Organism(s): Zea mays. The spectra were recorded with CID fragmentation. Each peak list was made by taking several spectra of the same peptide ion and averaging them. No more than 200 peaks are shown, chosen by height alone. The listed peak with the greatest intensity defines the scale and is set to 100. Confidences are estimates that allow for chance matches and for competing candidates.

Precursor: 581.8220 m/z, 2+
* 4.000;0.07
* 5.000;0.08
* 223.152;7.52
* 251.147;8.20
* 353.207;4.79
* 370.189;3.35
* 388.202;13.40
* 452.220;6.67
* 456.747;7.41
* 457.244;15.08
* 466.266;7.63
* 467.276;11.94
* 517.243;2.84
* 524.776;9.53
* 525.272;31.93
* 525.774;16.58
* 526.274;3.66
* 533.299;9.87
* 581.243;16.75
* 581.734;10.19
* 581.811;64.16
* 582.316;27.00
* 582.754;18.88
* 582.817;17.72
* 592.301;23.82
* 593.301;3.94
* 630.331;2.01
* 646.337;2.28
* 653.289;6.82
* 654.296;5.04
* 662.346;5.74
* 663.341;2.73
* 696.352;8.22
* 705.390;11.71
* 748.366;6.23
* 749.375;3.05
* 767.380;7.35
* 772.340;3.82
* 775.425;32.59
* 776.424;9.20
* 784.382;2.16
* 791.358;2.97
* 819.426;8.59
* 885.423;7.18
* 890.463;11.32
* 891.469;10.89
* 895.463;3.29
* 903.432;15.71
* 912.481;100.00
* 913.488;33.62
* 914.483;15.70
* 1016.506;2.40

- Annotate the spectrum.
  533.299 is y(4), 662.346 is y(5) +E, 775.425 is y(6) +L, 912.481 is y(7) +H, 456.747 is y(7) 2+, 525.272 is y(8) 2+ +H, 251.147 is b(2) +IH, 388.202 is b(3) +H, 630.331 is b(5) +LE, 903.432 is b(7) +WS, 452.220 is b(7) 2+, 1016.506 is b(8) +L, 895.463 is y(7)-NH3, 370.189 is b(3)-H2O, 885.423 is b(7)-H2O, 223.152 is a(2), 581.811 is precursor 2+, 517.243 is internal HHLE, 525.774 is y(8) 2+ isotope, 526.274 is y(8) 2+ 2nd isotope, 582.316 is precursor 2+ isotope, 582.817 is precursor 2+ 2nd isotope, 663.341 is y(5) isotope, 776.424 is y(6) isotope, 913.488 is y(7) isotope, 914.483 is y(7) 2nd isotope

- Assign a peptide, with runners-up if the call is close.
  IHHLEWSLK
Posterior probability: 99%
Alternatives: nothing close

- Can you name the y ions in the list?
  y4, y5, y6, y7 and y8.

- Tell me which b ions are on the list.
  b2, b3, b5, b7 and b8.